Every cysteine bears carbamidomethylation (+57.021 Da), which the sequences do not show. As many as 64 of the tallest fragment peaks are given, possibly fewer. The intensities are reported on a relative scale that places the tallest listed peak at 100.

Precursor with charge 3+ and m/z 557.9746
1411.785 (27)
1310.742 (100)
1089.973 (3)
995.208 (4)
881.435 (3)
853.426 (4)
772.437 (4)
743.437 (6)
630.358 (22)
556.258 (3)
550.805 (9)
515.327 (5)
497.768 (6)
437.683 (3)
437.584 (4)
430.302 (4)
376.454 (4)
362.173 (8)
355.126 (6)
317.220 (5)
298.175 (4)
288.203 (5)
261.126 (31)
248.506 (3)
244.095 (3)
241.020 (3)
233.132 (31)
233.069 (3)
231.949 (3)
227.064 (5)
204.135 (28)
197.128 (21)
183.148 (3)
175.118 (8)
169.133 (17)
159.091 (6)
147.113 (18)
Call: M[+15.9949]LTPLGREQAELLGK (secure, 99%)
Modified residues: oxidation on M1; Calculated monoisotopic mass: 1670.9025 Da; Precursor mass error: -0.3 ppm; Explained intensity: 69%; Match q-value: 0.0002; Protein: Serine/threonine-protein phosphatase Pgam5, mitochondrial (pgam-5, Q09422); Position in protein: 113-127
Labelled peaks: 147.11: y1, 204.14: y2, 317.22: y3, 430.30: y4, 550.81: y10²⁺, 1310.74: y12, 437.58: y12³⁺, 1411.79: y13, 261.13: b2, 362.17: b3, 197.13: b2-CH4SO, 298.18: b3-CH4SO, 233.13: a2

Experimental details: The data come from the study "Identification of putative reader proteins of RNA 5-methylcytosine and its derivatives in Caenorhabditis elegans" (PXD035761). Sample source (organism): Caenorhabditis elegans. The proteins underwent trypsin digestion. These spectra were measured on Q Exactive. Charge deconvolution was applied to those fragments whose charge was readable.